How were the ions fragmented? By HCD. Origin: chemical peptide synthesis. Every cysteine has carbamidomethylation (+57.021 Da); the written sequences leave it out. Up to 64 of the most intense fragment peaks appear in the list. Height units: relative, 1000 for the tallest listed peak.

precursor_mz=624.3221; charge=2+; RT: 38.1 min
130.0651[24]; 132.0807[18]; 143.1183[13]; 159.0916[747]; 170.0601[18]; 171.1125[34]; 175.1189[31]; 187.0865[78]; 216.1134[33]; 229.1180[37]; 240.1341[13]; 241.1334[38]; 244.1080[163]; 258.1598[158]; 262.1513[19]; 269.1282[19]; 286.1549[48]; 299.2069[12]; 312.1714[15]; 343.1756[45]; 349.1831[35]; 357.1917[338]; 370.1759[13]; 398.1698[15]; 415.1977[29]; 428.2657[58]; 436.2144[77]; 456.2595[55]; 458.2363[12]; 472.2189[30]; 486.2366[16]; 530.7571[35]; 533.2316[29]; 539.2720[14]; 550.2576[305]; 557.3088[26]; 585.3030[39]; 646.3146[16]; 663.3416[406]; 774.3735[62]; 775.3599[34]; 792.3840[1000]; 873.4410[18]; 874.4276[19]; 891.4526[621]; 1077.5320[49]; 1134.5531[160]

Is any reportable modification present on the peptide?
No modification to report.

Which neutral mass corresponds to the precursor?
Evaluating 2 × (m/z − 1.00728) gives 1246.630 Da.

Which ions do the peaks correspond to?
{"143.1183": "a2", "159.0916": "W immonium", "171.1125": "b2", "175.1189": "y1", "216.1134": "internal GW-28", "229.1180": "internal VE", "244.1080": "internal GW", "258.1598": "internal WV-28", "262.1513": "y2", "286.1549": "internal WV", "343.1756": "internal GWV", "349.1831": "y3", "357.1917": "b3", "415.1977": "internal WVE", "428.2657": "a4", "436.2144": "y4", "456.2595": "b4", "472.2189": "internal GWVE", "530.7571": "y9-17^2", "533.2316": "y5-17", "539.2720": "y9^2", "550.2576": "y5", "557.3088": "a5", "585.3030": "b5", "646.3146": "y6-17", "663.3416": "y6", "774.3735": "y7-18", "775.3599": "y7-17", "792.3840": "y7", "873.4410": "y8-18", "874.4276": "y8-17", "891.4526": "y8", "1077.5320": "y9", "1134.5531": "y10"}

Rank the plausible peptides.
LGWVEINSSSR
Conf.: confident

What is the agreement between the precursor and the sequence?
The m/z calculates to 624.3226, so the error is -0.8 ppm.

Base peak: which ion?
Peak m/z 792.3840 -> y7: the last 7 residues (EINSSSR), charge 1+.

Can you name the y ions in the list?
y1, y2, y3, y4, y5, y6, y7, y8, y9 and y10.

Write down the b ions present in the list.
b2, b3, b4 and b5.